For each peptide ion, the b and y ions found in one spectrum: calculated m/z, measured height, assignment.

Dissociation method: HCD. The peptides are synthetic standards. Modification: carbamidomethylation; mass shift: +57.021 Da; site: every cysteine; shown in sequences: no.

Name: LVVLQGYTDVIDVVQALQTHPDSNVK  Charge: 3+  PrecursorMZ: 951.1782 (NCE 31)
-----
147.113,5 <y(1)>;
213.160,100 <b(2)>;
246.181,3 <y(2)>;
312.228,88 <b(3)>;
425.312,16 <b(4)>;
447.256,12 <y(4)>;
553.371,5 <b(5)>;
569.796,3 <y(10)^2+>;
605.315,4 <y(11)^2+>;
659.336,52 <y(6)>;
669.344,3 <y(12)^2+>;
718.878,6 <y(13)^2+>;
768.412,6 <y(14)^2+>;
796.395,14 <y(7)>;
825.926,10 <y(15)^2+>;
882.468,16 <y(16)^2+>;
897.442,18 <y(8)>;
932.002,9 <y(17)^2+>;
989.516,17 <y(18)^2+>;
989.530,17 <b(9)>;
1025.501,14 <y(9)>;
1040.039,22 <y(19)^2+>;
1121.571,11 <y(20)^2+>;
1150.082,45 <y(21)^2+>;
1209.622,14 <y(11)>;
1214.111,15 <y(22)^2+>;
1270.653,13 <y(23)^2+>;
1320.187,6 <y(24)^2+>;
1337.681,18 <y(12)>;
1436.749,18 <y(13)>;
1535.818,7 <y(14)>;
1650.845,10 <y(15)>;
1763.929,5 <y(16)>
-----

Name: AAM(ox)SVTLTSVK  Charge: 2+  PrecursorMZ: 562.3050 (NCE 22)
-----
143.081,10 <b(2)>;
147.113,6 <y(1)>;
246.181,2 <y(2)>;
290.117,20 <b(3)>;
333.213,11 <y(3)>;
377.149,9 <b(4)>;
434.261,13 <y(4)>;
476.217,14 <b(5)>;
491.268,100 <y(9)^2+>;
526.786,19 <y(10)^2+>;
547.345,11 <y(5)>;
577.265,4 <b(6)>;
648.393,75 <y(6)>;
690.349,3 <b(7)>;
747.461,21 <y(7)>;
791.397,3 <b(8)>;
834.493,66 <y(8)>;
977.497,1 <b(10)>;
981.529,17 <y(9)>
-----

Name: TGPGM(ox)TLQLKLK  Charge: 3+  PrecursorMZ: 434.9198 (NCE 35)
-----
147.113,100 <y(1)>;
159.076,43 <b(2)>;
260.197,44 <y(2)>;
388.292,22 <y(3)>;
501.376,34 <y(4)>;
524.315,11 <y(9)^2+>;
572.842,33 <y(10)^2+>;
629.434,28 <y(5)>;
843.566,11 <y(7)>
-----

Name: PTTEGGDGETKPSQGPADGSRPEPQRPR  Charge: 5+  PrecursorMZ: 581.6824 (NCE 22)
-----
199.108,40 <b(2)>;
300.155,5 <b(3)>;
327.196,45 <y(5)^2+>;
393.883,65 <y(10)^3+>;
429.198,10 <b(4)>;
486.219,2 <b(5)>;
488.255,7 <y(13)^3+>;
507.262,7 <y(14)^3+>;
537.241,4 <b(11)^2+>;
611.310,100 <y(17)^3+>;
658.268,13 <b(7)>;
687.691,4 <y(19)^3+>;
731.879,3 <y(13)^2+>;
751.340,13 <b(23)^3+>;
826.069,10 <y(24)^3+>;
844.332,8 <b(9)>;
863.382,14 <b(18)^2+>;
945.380,7 <b(10)>
-----

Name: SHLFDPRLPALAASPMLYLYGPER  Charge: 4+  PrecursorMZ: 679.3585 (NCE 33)
-----
175.119,21 <y(1)>;
225.098,16 <b(2)>;
338.182,14 <b(3)>;
401.214,18 <y(3)>;
458.236,65 <y(4)>;
600.278,35 <b(5)>;
621.299,100 <y(5)>;
624.348,14 <b(11)^2+>;
659.867,26 <b(12)^2+>;
695.385,29 <b(13)^2+>;
734.383,45 <y(6)>;
738.902,39 <b(14)^2+>;
852.948,46 <b(16)^2+>;
853.432,51 <b(7)>;
897.446,51 <y(7)>;
909.490,32 <b(17)^2+>;
1010.531,18 <y(8)>
-----

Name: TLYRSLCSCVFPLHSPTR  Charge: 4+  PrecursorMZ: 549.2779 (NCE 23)
-----
175.119,1 <y(1)>;
215.139,12 <b(2)>;
299.159,1 <y(5)^2+>;
373.219,1 <y(3)>;
404.227,5 <y(7)^2+>;
434.220,2 <y(11)^3+>;
447.729,2 <b(7)^2+>;
460.251,2 <y(4)>;
477.761,7 <y(8)^2+>;
487.564,2 <y(12)^3+>;
527.296,7 <y(9)^2+>;
534.303,1 <b(4)>;
571.260,1 <b(9)^2+>;
597.310,2 <y(5)>;
606.303,3 <y(15)^3+>;
607.311,7 <y(10)^2+>;
621.336,1 <b(5)>;
650.827,15 <y(11)^2+>;
660.657,100 <y(16)^3+>;
694.328,3 <b(11)^2+>;
698.352,9 <y(17)^3+>;
730.842,6 <y(12)^2+>;
734.420,2 <b(6)>;
742.855,11 <b(12)^2+>;
799.397,1 <b(13)^2+>;
807.447,4 <y(7)>;
894.450,2 <b(7)>;
954.516,1 <y(8)>;
981.482,1 <b(8)>
-----